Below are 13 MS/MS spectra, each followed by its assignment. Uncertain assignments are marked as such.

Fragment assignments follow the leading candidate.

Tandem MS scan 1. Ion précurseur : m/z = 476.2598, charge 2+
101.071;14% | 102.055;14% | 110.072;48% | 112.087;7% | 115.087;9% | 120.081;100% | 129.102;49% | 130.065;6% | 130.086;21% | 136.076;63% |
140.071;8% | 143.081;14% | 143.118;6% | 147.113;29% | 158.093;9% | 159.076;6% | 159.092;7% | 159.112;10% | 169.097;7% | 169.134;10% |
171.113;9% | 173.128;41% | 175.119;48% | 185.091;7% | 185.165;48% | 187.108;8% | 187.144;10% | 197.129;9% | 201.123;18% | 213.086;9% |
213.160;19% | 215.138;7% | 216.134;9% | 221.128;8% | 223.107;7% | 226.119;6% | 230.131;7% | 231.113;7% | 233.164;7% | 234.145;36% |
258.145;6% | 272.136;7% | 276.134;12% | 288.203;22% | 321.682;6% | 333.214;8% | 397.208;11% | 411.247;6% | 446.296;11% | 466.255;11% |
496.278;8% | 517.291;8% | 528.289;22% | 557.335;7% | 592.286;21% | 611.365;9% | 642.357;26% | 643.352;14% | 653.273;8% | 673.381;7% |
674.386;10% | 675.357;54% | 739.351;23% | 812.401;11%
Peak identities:
147.11 y(1)
234.15 y(2)
333.21 y(3)
446.30 y(4)
129.10 y(1)-18
130.09 y(1)-17
216.13 y(2)-18
215.14 y(4)-17^2
557.34 y(5)-17
213.09 b(2)-18
102.06 a(1)
101.07 immonium Q
120.08 immonium F
Peptide candidates:
1) ETFQLVSK 75%
2) anything else 25%
Observed mass: 950.505 Da

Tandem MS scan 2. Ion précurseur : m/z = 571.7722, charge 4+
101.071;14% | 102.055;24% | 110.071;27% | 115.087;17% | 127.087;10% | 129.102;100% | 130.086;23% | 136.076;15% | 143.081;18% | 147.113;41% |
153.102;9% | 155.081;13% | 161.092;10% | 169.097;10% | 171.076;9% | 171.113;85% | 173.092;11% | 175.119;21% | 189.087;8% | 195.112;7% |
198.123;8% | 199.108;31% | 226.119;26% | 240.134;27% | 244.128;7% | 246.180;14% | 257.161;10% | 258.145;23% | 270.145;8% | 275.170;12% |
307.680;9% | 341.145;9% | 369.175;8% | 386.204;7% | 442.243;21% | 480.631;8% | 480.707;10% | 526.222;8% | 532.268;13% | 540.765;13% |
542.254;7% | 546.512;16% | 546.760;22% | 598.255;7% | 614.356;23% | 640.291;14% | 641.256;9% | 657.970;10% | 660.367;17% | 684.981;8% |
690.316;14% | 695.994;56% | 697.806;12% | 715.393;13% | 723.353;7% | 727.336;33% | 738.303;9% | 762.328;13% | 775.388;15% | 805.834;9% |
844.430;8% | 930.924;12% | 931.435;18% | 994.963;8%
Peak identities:
147.11 y(1)
275.17 y(2)
532.27 y(4)
660.37 y(5)
775.39 y(6)
723.35 y(12)^2
930.92 y(16)^2
994.96 y(17)^2
695.99 y(18)^3
546.51 y(19)^4
199.11 b(2)
129.10 y(1)-18
130.09 y(1)-17
257.16 y(2)-18
258.15 y(2)-17
386.20 y(3)-18
171.11 a(2)
341.15 internal-PQD
526.22 internal-PQDNA
641.26 internal-PQDNAD
101.07 immonium Q
102.06 immonium E
546.76 y(19)^4 13C
Peptide candidates:
1) TPPQDNADKEAENVDKQEQK 90%
Modified residues: none; Calculated monoisotopic mass: 2283.0615 Da; Explained intensity: 51%; Backbone bonds with an ion: 10 of 19; Protein's organism: Drosophila melanogaster; Observed mass: 2283.060 Da; Stretches of unproven order: D5-D8, K9-V14, Q17-E18

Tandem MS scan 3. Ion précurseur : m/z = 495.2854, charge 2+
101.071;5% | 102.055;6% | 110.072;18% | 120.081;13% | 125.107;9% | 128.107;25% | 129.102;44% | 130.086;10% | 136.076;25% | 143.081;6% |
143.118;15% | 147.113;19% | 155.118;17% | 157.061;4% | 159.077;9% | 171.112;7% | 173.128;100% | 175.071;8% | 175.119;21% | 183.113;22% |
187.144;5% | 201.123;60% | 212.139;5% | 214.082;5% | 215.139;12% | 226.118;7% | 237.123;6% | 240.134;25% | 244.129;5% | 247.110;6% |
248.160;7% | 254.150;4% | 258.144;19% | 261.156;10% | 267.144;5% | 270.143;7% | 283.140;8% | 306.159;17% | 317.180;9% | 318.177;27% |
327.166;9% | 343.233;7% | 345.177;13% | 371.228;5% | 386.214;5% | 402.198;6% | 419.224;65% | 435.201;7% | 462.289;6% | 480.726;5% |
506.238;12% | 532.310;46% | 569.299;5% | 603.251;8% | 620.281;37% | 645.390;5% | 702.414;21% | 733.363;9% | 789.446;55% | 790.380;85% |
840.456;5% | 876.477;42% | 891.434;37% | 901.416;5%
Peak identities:
147.11 y(1)
261.16 y(2)
318.18 y(3)
419.22 y(4)
532.31 y(5)
645.39 y(6)
702.41 y(7)
789.45 y(8)
876.48 y(9)
201.12 b(2)
345.18 b(4)
129.10 y(1)-18
130.09 y(1)-17
244.13 y(2)-17
402.20 y(4)-17
258.14 y(5)-17^2
183.11 b(2)-18
270.14 b(3)-18
327.17 b(4)-18
173.13 a(2)
317.18 a(4)
143.12 internal-GI-28
157.06 internal-SS-18
159.08 internal-TG
171.11 internal-GI
175.07 internal-SS
187.14 internal-IT-28
215.14 internal-IT
371.23 internal-SGII
Peptide candidates:
1) LSSGIITGNK 99%
Modified residues: none; Calculated monoisotopic mass: 988.5553 Da; Explained intensity: 58%; Backbone bonds with an ion: 9 of 9; Protein's organism: Drosophila melanogaster; Observed mass: 988.556 Da; Stretches of unproven order: none

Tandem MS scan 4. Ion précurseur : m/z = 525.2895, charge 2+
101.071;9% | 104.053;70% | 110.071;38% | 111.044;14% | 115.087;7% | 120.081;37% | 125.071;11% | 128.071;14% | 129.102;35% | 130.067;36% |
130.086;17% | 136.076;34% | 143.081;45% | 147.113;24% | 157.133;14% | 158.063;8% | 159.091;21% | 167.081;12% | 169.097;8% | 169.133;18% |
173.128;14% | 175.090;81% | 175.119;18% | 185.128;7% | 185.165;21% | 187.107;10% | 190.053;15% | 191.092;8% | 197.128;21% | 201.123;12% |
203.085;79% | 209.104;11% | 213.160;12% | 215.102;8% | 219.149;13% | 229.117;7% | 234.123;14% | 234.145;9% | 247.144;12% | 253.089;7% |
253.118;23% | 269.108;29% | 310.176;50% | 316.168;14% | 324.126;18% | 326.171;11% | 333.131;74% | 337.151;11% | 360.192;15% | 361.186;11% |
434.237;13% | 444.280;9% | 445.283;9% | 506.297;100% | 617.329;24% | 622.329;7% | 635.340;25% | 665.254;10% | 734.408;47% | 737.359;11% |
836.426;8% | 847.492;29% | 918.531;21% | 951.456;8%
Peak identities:
147.11 y(1)
310.18 y(2)
506.30 y(4)
635.34 y(5)
734.41 y(6)
847.49 y(7)
918.53 y(8)
203.09 b(2)
316.17 b(3)
129.10 y(1)-18
130.09 y(1)-17
617.33 y(5)-18
175.09 a(2)
157.13 internal-AI-28
169.13 internal-PV-28
185.13 internal-AI
185.17 internal-IV-28
197.13 internal-PV
201.12 internal-VE-28
213.16 internal-IV
229.12 internal-VE
326.17 internal-VEP
360.19 internal-PVY
104.05 immonium M
136.08 immonium Y
Peptide candidates:
1) MAIVEPVYK 99%
Modified residues: none; Calculated monoisotopic mass: 1048.5627 Da; Explained intensity: 55%; Backbone bonds with an ion: 7 of 8; Protein's organism: Drosophila melanogaster; Observed mass: 1048.564 Da; Stretches of unproven order: P6-V7

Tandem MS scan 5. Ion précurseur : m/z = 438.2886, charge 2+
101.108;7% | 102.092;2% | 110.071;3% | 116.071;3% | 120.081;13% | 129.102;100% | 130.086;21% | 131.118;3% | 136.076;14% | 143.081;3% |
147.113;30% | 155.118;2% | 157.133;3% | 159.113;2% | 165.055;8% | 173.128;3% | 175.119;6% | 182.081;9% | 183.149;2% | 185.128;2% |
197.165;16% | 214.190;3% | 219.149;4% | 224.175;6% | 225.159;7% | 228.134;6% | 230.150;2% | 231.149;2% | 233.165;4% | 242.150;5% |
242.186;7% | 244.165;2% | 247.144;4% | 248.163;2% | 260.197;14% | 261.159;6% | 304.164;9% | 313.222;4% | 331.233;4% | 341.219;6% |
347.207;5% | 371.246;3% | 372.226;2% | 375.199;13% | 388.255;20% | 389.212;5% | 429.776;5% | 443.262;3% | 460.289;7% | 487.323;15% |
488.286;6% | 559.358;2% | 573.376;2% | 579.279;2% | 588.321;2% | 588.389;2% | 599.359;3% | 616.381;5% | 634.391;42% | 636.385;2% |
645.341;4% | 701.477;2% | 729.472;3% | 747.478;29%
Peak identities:
147.11 y(1)
260.20 y(2)
331.23 y(3)
388.26 y(4)
487.32 y(5)
244.17 y(5)^2
634.39 y(6)
747.48 y(7)
242.19 b(2)
616.38 b(6)
129.10 y(1)-18
130.09 y(1)-17
313.22 y(3)-18
224.18 b(2)-18
225.16 b(2)-17
371.25 b(3)-18
372.23 b(3)-17
599.36 b(6)-17
101.11 a(1)
214.19 a(2)
588.39 a(6)
429.78 precursor-17^2
157.13 internal-AL-28
185.13 internal-AL
219.15 internal-FV-28
228.13 internal-VGA
233.17 internal-LF-28
242.15 internal-GAL
247.14 internal-FV
261.16 internal-LF
304.16 internal-FVG
341.22 internal-VGAL
375.20 internal-FVGA
120.08 immonium F
Peptide candidates:
1) KLFVGALK 99%
Modified residues: none; Calculated monoisotopic mass: 874.5640 Da; Explained intensity: 76%; Backbone bonds with an ion: 7 of 7; Observed mass: 874.563 Da; Stretches of unproven order: none

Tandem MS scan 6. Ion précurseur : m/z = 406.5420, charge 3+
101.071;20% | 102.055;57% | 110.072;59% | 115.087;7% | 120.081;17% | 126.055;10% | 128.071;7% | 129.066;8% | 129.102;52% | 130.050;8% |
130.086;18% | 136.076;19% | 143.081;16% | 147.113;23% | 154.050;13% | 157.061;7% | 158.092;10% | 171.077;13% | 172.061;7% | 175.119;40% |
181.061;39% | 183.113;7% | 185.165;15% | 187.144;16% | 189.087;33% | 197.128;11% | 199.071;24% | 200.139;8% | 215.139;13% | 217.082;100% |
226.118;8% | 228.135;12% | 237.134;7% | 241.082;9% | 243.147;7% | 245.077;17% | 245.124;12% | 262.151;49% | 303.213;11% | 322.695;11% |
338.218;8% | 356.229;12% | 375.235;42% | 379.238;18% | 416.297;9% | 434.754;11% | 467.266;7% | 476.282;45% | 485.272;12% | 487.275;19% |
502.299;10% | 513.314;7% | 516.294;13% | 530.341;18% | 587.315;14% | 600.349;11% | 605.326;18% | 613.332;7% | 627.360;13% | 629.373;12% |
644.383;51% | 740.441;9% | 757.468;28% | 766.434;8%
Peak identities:
147.11 y(1)
303.21 y(2)
416.30 y(3)
530.34 y(4)
644.38 y(5)
322.70 y(5)^2
757.47 y(6)
379.24 y(6)^2
487.28 y(8)^2
245.08 b(2)
129.10 y(1)-18
130.09 y(1)-17
200.14 y(3)-17^2
513.31 y(4)-17
627.36 y(5)-17
740.44 y(6)-17
434.75 y(7)-18^2
217.08 a(2)
102.06 immonium E
Peptide candidates:
1) DESEINNIRK 99%
Modified residues: none; Calculated monoisotopic mass: 1216.6048 Da; Explained intensity: 39%; Backbone bonds with an ion: 7 of 9; Protein's organism: Drosophila melanogaster; Observed mass: 1216.604 Da; Stretches of unproven order: D1-E2, S3-E4

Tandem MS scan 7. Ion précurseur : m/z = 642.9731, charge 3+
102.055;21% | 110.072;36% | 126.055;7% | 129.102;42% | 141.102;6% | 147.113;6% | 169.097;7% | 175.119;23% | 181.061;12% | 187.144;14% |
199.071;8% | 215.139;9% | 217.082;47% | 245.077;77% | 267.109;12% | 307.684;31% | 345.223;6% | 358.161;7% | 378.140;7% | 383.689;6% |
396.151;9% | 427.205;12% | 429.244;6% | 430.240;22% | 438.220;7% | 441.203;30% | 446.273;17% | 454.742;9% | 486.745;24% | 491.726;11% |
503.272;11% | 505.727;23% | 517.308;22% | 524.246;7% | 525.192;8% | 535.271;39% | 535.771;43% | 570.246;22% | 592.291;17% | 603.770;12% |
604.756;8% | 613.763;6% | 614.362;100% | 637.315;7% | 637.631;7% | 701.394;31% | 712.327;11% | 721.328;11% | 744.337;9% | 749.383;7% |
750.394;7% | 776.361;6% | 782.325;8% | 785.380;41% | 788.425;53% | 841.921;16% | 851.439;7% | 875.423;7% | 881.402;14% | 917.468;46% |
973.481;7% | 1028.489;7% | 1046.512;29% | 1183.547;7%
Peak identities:
175.12 y(1)
345.22 y(3)
446.27 y(4)
517.31 y(5)
614.36 y(6)
307.68 y(6)^2
701.39 y(7)
788.43 y(8)
917.47 y(9)
1046.51 y(10)
592.29 y(11)^2
721.33 y(13)^2
785.38 y(14)^2
841.92 y(15)^2
245.08 b(2)
358.16 b(3)
744.34 b(6)
881.40 b(7)
441.20 b(7)^2
505.73 b(8)^2
570.25 b(9)^2
613.76 b(10)^2
429.24 y(4)-17
712.33 y(13)-18^2
604.76 b(10)-18^2
217.08 a(2)
141.10 internal-PA-28
169.10 internal-PA
267.11 internal-EH
378.14 internal-EEH-18
396.15 internal-EEH
524.25 internal-KEEH
525.19 internal-EEHE
102.06 immonium E
110.07 immonium H
Peptide candidates:
1) DEIKEEHEESSPATGIR 99%
Modified residues: none; Calculated monoisotopic mass: 1925.8967 Da; Explained intensity: 69%; Backbone bonds with an ion: 13 of 16; Protein's organism: Drosophila melanogaster; Observed mass: 1925.897 Da; Stretches of unproven order: D1-E2, G15-I16

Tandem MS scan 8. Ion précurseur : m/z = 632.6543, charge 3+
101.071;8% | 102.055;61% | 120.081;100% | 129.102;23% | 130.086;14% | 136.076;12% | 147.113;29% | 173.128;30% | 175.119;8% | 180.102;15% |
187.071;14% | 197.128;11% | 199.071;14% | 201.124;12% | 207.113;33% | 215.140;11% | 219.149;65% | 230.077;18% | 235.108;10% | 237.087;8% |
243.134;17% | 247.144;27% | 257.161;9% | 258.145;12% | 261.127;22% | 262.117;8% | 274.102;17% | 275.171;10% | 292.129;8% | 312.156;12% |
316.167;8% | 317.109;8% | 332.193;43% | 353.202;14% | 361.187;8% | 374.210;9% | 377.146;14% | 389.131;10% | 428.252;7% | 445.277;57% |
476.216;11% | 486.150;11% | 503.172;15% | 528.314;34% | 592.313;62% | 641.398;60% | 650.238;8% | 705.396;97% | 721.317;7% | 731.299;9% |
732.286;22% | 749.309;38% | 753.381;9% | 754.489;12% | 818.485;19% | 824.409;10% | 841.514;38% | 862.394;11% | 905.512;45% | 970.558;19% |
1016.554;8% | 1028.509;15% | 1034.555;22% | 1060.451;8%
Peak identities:
147.11 y(1)
275.17 y(2)
332.19 y(3)
445.28 y(4)
592.31 y(5)
705.40 y(6)
353.20 y(6)^2
818.49 y(7)
905.51 y(8)
1034.56 y(9)
247.14 b(2)
361.19 b(3)
476.22 b(4)
749.31 b(7)
862.39 b(8)
129.10 y(1)-18
130.09 y(1)-17
257.16 y(2)-18
258.15 y(2)-17
428.25 y(4)-17
528.31 y(5)-64
641.40 y(6)-64
841.51 y(8)-64
970.56 y(9)-64
1016.55 y(9)-18
731.30 b(7)-18
732.29 b(7)-17
1060.45 b(10)-18
219.15 a(2)
721.32 a(7)
173.13 internal-SI-28
187.07 internal-GE
201.12 internal-SI
215.14 internal-EI-28
230.08 internal-ND
243.13 internal-EI
261.13 internal-IM[Oxidation]
262.12 internal-FN
274.10 internal-SGE
317.11 internal-NDS
374.21 internal-IIM[Oxidation]
377.15 internal-FND
389.13 internal-DSGE
101.07 immonium Q
102.06 immonium E
120.08 immonium F
Peptide candidates:
1) VFNDSGEIESIIM[Oxidation]LGQK 99%
Modified residues: oxidation on M13; Calculated monoisotopic mass: 1894.9346 Da; Explained intensity: 84%; Backbone bonds with an ion: 13 of 16; Protein's organism: Drosophila melanogaster; Observed mass: 1894.941 Da; Stretches of unproven order: V1-F2, S5-E7

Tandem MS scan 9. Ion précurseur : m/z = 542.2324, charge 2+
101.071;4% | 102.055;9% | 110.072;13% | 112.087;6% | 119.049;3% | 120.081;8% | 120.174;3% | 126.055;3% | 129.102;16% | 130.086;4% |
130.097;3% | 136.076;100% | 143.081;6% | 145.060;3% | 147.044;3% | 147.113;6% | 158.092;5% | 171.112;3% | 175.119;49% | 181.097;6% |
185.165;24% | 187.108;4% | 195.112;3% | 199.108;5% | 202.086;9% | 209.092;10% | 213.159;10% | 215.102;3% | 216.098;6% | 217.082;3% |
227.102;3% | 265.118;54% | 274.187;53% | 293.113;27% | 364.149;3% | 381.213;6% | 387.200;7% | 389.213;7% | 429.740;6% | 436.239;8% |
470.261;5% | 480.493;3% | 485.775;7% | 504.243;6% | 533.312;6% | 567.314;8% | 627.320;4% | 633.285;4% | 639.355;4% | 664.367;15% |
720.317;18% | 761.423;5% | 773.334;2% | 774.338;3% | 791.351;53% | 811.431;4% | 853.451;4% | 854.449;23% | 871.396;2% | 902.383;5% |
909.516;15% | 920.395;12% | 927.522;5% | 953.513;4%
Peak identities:
175.12 y(1)
274.19 y(2)
389.21 y(3)
504.24 y(4)
633.29 y(5)
720.32 y(6)
791.35 y(7)
920.40 y(8)
293.11 b(2)
364.15 b(3)
158.09 y(1)-17
773.33 y(7)-18
902.38 y(8)-18
265.12 a(2)
187.11 internal-DV-28
215.10 internal-DV
217.08 internal-SE
102.06 immonium E
112.09 immonium R-17
136.08 immonium Y
Peptide candidates:
1) YEASEDDVR 99%
Modified residues: none; Calculated monoisotopic mass: 1082.4516 Da; Explained intensity: 59%; Backbone bonds with an ion: 8 of 8; Protein's organism: Drosophila melanogaster; Observed mass: 1082.450 Da; Stretches of unproven order: none

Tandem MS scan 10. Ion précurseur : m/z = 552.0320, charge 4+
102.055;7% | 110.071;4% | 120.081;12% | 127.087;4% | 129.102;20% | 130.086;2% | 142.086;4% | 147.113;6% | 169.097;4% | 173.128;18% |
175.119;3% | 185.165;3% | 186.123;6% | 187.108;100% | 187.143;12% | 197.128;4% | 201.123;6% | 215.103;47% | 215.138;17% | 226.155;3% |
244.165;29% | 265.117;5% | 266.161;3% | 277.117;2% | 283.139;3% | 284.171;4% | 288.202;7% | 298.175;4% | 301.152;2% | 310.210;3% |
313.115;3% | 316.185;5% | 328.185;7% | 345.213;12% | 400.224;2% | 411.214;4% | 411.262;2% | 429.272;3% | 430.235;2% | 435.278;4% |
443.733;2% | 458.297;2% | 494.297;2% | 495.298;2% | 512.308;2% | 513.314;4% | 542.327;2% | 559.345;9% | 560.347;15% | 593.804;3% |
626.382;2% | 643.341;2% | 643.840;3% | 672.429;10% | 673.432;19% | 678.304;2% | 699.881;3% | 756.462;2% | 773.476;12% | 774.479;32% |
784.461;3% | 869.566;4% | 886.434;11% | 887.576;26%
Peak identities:
147.11 y(1)
284.17 y(2)
443.73 y(7)^2
593.80 y(10)^2
643.34 y(11)^2
699.88 y(12)^2
201.12 b(2)
678.30 b(6)
129.10 y(1)-18
130.09 y(1)-17
266.16 y(2)-18
173.13 a(2)
102.06 immonium E
110.07 immonium H
120.08 immonium F
643.84 y(11)^2 13C
Peptide candidates:
1) SLESNFELVDGKPFNMLHK 90%
Modified residues: none; Calculated monoisotopic mass: 2204.0936 Da; Explained intensity: 17%; Backbone bonds with an ion: 8 of 18; Protein's organism: Drosophila melanogaster; Observed mass: 2204.099 Da; Stretches of unproven order: S1-L2, E3-F6, D10-K12, P13-L17

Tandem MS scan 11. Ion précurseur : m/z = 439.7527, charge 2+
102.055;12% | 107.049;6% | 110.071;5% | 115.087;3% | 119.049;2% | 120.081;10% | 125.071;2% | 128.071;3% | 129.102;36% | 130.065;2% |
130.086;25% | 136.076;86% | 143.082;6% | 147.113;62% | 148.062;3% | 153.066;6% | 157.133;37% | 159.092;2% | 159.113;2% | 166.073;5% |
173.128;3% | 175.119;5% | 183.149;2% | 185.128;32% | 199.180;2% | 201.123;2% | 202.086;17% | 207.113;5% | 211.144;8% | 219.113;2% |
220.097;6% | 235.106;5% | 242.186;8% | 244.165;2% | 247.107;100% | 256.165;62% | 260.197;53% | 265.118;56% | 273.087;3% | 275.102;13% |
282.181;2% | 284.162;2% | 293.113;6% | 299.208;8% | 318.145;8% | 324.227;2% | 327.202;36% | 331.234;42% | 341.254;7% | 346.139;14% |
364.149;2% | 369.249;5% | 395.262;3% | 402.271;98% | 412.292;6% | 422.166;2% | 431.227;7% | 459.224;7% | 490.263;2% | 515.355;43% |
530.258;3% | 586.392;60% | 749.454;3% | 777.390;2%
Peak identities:
147.11 y(1)
260.20 y(2)
331.23 y(3)
402.27 y(4)
515.36 y(5)
586.39 y(6)
749.45 y(7)
293.11 b(2)
364.15 b(3)
129.10 y(1)-18
130.09 y(1)-17
242.19 y(2)-18
275.10 b(2)-18
346.14 b(3)-18
459.22 b(4)-18
530.26 b(5)-18
102.06 a(1)
265.12 a(2)
115.09 internal-AA-28
143.08 internal-AA
157.13 internal-AL-28
185.13 internal-AL
207.11 internal-YA-28
235.11 internal-YA
256.17 internal-ALA
327.20 internal-ALAA
369.25 internal-LAAL
136.08 immonium Y
Peptide candidates:
1) EYALAALK 99%
Modified residues: none; Calculated monoisotopic mass: 877.4909 Da; Explained intensity: 77%; Backbone bonds with an ion: 7 of 7; Observed mass: 877.491 Da; Stretches of unproven order: none

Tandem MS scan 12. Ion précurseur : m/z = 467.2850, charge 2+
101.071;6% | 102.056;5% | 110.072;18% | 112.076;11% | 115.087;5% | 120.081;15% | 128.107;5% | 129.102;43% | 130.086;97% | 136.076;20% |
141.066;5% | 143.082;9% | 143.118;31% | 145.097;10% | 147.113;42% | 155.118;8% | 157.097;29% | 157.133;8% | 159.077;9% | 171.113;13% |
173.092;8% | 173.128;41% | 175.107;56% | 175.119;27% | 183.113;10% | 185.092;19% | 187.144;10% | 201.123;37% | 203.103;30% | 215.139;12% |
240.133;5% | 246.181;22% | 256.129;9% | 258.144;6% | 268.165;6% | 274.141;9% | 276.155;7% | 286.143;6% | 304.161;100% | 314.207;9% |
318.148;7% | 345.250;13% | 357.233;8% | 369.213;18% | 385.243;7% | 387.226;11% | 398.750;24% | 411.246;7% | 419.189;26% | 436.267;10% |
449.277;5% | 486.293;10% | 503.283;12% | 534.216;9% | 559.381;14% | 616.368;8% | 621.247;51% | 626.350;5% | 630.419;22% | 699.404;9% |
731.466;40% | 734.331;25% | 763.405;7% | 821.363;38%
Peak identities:
147.11 y(1)
246.18 y(2)
345.25 y(3)
559.38 y(5)
630.42 y(6)
731.47 y(7)
203.10 b(2)
129.10 y(1)-18
130.09 y(1)-17
357.23 y(7)-18^2
185.09 b(2)-18
286.14 b(3)-18
175.11 a(2)
276.16 a(3)
256.13 internal-TTA-18
274.14 internal-TTA
314.21 internal-TLV
385.24 internal-ATLV
387.23 internal-TATL
Peptide candidates:
1) TTTATLVVK 99%
Modified residues: none; Calculated monoisotopic mass: 932.5542 Da; Explained intensity: 39%; Backbone bonds with an ion: 6 of 8; Protein's organism: Drosophila melanogaster; Observed mass: 932.555 Da; Stretches of unproven order: T5-L6

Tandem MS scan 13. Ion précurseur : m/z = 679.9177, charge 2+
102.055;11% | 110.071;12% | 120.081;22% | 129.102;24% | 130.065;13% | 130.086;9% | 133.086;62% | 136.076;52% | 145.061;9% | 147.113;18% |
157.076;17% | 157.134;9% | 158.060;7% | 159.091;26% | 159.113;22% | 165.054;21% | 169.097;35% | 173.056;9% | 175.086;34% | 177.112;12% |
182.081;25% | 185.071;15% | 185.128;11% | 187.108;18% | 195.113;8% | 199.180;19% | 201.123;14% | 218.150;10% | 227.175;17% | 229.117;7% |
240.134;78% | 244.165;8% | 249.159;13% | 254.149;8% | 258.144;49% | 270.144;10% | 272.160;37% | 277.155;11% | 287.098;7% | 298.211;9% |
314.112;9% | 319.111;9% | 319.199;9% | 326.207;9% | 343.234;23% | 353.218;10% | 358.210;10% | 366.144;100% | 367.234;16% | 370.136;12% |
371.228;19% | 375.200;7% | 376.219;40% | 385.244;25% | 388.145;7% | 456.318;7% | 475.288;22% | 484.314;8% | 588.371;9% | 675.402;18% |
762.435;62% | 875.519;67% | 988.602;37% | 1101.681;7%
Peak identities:
147.11 y(1)
218.15 y(2)
319.20 y(3)
376.22 y(4)
475.29 y(5)
588.37 y(6)
675.40 y(7)
762.44 y(8)
875.52 y(9)
988.60 y(10)
1101.68 y(11)
187.11 b(2)
258.14 b(3)
371.23 b(4)
484.31 b(5)
129.10 y(1)-18
130.09 y(1)-17
201.12 y(2)-17
358.21 y(4)-18
169.10 b(2)-18
240.13 b(3)-18
353.22 b(4)-18
159.11 a(2)
343.23 a(4)
456.32 a(5)
157.13 internal-AL-28
185.13 internal-AL
199.18 internal-LL-28
227.18 internal-LL
254.15 internal-SAL-18
272.16 internal-SAL
298.21 internal-ALL
385.24 internal-SALL
Peptide candidates:
1) VSALLLSSLVGTAK 99%
Modified residues: none; Calculated monoisotopic mass: 1357.8181 Da; Explained intensity: 57%; Backbone bonds with an ion: 12 of 13; Protein's organism: Drosophila melanogaster; Observed mass: 1357.821 Da; Stretches of unproven order: V1-S2

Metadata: Sample species: Drosophila melanogaster. Cleavage enzyme: trypsin. The instrument in this experiment was Q Exactive; ions were fragmented by HCD.